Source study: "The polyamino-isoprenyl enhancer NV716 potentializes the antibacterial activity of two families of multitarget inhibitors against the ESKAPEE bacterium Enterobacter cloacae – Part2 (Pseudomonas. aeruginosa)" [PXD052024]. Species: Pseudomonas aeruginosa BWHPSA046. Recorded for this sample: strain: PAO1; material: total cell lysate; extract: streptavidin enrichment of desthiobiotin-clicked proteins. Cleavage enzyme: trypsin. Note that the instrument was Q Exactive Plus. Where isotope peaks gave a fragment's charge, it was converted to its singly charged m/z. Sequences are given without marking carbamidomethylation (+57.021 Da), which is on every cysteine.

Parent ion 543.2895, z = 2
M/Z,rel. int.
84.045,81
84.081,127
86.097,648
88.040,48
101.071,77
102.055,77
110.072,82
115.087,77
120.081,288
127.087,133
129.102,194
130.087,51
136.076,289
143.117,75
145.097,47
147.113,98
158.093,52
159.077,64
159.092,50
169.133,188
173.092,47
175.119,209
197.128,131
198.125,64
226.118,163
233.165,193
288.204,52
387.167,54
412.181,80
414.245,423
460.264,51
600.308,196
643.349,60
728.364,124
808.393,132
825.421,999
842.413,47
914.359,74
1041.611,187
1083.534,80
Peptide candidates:
1. FLPQADPAAR	secure, 99%
PTMs: none | Elemental formula: C49H76N14O14 | Error: -1.9 ppm | Matched intensity: 62% | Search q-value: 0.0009
Fragment ions: {"Imm-Q-NH3": 84.045, "Imm-L/I": 86.097, "Imm-D": 88.040, "Imm-Q": 101.071, "Imm-F": 120.081, "y(1)-NH3": 158.093, "y(1)": 175.119, "PQ-CO internal": 198.125, "PQ internal": 226.118, "a(2)": 233.165, "PQAD internal": 412.181, "y(4)": 414.245, "y(6)": 600.308, "y(7)": 728.364, "y(8)-NH3": 808.393, "y(8)": 825.421}